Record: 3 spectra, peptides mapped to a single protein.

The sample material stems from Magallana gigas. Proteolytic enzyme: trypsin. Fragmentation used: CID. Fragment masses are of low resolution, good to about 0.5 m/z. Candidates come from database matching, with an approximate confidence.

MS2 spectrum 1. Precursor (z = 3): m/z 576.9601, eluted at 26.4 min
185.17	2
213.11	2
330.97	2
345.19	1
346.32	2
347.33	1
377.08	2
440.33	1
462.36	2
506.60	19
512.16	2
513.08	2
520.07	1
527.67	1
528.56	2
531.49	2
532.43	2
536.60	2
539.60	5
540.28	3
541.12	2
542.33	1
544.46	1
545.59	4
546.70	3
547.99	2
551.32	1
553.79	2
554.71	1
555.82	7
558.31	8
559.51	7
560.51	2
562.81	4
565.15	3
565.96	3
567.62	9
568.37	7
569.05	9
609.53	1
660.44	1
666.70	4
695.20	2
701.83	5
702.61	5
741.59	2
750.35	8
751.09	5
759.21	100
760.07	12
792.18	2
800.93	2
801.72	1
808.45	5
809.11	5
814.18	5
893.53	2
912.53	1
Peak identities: 213.11 -> b2, 506.60 -> y13^3, 701.83 -> y12^2, 759.21 -> y13^2, 792.18 -> b14^2, 808.45 -> y14^2
Peptide call: LVNANHYAADEVREK, 99%

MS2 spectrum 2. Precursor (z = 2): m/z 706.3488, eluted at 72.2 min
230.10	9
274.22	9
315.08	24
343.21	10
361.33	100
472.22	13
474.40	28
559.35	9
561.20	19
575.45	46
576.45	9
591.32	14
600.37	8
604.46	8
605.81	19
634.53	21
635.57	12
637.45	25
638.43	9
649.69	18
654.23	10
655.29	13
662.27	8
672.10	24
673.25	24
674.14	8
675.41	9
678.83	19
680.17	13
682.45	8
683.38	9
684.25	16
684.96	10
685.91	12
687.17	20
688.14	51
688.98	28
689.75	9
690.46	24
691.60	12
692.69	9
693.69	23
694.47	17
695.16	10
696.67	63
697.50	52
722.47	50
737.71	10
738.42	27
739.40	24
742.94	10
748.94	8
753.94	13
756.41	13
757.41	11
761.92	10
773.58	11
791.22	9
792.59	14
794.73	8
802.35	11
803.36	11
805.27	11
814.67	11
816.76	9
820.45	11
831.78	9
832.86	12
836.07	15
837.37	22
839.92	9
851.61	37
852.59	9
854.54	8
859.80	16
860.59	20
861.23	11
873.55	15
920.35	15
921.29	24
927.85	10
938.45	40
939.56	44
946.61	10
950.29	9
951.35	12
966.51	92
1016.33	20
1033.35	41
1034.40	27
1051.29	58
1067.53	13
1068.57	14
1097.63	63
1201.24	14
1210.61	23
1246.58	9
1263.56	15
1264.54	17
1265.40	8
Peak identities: 274.22 -> y2, 361.33 -> y3, 474.40 -> y4, 561.20 -> b5, 575.45 -> y5, 576.45 -> y5 13C, 690.46 -> b6, 691.60 -> b6 13C, 722.47 -> y6, 820.45 -> b7-NH3, 837.37 -> b7, 851.61 -> y7, 852.59 -> y7 13C, 938.45 -> b8, 966.51 -> y8, 1097.63 -> y9, 1210.61 -> y10
Peptide call: SNLMDEFTISVR, 99%

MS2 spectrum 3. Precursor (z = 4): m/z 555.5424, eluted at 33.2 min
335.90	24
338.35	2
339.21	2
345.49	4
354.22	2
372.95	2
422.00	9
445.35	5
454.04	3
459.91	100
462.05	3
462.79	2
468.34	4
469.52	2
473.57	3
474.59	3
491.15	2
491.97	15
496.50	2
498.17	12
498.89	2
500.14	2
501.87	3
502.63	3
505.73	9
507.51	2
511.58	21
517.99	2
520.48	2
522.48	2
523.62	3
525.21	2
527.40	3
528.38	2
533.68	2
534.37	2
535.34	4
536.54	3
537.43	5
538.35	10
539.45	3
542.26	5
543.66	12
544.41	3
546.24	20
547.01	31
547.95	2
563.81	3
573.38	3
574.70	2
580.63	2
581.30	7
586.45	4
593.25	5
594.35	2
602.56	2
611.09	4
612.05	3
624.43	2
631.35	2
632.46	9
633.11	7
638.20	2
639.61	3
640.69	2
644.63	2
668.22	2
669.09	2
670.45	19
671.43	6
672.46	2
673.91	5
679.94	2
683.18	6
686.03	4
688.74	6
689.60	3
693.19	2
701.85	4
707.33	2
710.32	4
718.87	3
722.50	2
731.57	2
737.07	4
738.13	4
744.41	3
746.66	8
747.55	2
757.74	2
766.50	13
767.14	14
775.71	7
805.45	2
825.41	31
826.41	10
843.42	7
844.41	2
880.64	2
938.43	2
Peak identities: 335.90 -> y6^2, 422.00 -> y11^3 or b7^2, 445.35 -> y4, 459.91 -> y12^3, 498.17 -> y13^3, 538.35 -> b9-H2O^2, 547.01 -> b9^2, 573.38 -> y5, 632.46 -> y11^2, 670.45 -> y6, 671.43 -> y6 13C, 746.66 -> y13^2, 766.50 -> b13-H2O^2, 825.41 -> b7-H2O, 826.41 -> b7-H2O 13C, 843.42 -> b7, 844.41 -> b7 13C
Peptide call: EAERLEDIHKEQAPQINAK, 99%

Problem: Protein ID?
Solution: Spectrin alpha chain (CGI_10025721, K1R401).